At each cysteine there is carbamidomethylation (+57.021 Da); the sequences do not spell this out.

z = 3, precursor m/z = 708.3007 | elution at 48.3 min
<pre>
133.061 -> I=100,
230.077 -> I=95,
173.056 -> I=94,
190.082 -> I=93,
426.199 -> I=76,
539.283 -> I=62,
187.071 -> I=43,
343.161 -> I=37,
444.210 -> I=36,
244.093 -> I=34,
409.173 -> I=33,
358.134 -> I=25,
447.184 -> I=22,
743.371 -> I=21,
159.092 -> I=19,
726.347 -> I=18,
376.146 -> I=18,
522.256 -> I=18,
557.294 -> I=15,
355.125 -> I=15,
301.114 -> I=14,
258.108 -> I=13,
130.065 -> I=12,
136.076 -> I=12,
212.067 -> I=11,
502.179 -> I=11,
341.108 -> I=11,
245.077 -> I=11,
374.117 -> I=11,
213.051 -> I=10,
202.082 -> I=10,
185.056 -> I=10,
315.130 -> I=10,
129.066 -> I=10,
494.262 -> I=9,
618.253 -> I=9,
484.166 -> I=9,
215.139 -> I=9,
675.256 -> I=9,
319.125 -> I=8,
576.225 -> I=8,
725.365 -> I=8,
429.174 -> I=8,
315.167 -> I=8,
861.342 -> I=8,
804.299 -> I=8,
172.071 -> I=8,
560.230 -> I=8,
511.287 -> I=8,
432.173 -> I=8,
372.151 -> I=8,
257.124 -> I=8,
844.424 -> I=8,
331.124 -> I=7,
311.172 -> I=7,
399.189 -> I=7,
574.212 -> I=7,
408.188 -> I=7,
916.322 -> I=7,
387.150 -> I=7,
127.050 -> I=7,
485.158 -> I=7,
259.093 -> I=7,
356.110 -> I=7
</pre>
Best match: DNLTLWTSDQQDEEAGEGN at M+1
Confidence: 90%
Bonds covered: 12 of 18; From protein: 14-3-3 protein eta (YWHAH, Q04917); Protein positions: 228-246; Taxon: Homo sapiens; Order not shown by the fragments: D1-N2, S8-E13
Annotated peaks:
129.066	internal-AG
133.061	y1
159.092	imm W
172.071	y2-H2O
173.056	y2-NH3
187.071	internal-GE
190.082	y2
202.082	a2
212.067	b2-H2O
213.051	b2-NH3
215.139	internal-LT
230.077	b2
244.093	internal-DQ
245.077	internal-DE
257.124	internal-QQ
258.108	internal-EAG
259.093	internal-EE
301.114	y3-H2O
315.130	internal-AGEG
315.167	a3
319.125	y3
331.124	internal-SDQ
343.161	b3
356.110	internal-DEE-H2O
358.134	y4-H2O
372.151	internal-DQQ
374.117	internal-DEE
376.146	y4
387.150	internal-EEAG
426.199	b4-H2O
429.174	y5-H2O
432.173	internal-TSDQ
444.210	b4
447.184	y5
502.179	internal-QDEE
539.283	b5-H2O
557.294	b5
576.225	y6
725.365	b6-H2O
726.347	b6-NH3
743.371	b6
844.424	b7

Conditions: The sample analysed here came from Homo sapiens. The fragmentation method was HCD.